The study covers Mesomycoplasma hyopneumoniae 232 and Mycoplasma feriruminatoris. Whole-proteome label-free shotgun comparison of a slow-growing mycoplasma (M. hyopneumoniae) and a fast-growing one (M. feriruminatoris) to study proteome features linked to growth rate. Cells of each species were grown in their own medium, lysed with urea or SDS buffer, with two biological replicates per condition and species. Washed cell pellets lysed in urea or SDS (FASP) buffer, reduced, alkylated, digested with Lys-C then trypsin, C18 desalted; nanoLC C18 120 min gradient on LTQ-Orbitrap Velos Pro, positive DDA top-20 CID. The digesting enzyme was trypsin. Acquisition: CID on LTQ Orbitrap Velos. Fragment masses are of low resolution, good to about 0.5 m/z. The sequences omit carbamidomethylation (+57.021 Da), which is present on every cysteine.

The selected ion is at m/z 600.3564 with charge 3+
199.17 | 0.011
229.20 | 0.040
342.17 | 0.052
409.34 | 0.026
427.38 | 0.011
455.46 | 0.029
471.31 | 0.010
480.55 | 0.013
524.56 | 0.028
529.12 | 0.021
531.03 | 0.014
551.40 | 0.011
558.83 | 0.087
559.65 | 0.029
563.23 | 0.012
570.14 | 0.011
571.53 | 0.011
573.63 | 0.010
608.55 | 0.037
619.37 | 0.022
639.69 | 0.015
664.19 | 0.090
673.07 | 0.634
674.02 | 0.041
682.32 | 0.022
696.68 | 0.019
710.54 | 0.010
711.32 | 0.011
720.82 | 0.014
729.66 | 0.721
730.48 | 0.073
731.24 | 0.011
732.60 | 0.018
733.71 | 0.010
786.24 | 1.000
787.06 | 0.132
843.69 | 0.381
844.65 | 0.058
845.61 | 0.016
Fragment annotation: y6 619.37, y11^2 558.83, y12^2 608.55, y13^2 673.07, y14^2 729.66, y15^2 786.24, y15^3 524.56, y16^2 843.69, b2 229.20, b3 342.17, b4 455.46, y13-H2O^2 664.19
Peptide matches:
- IDIIEVGTILLASEGKK (prob. 99%)
Modified residues: none | Mass error: +1.2 ppm | Matched intensity: 83% | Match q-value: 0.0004 | Protein match: Hexulose-6-phosphate synthase (sgaH, Q600L4) | Measured neutral mass: 1798.047 Da | Termini: one end was not made by the enzyme | Order not shown by the fragments: G7-L11, A12-K17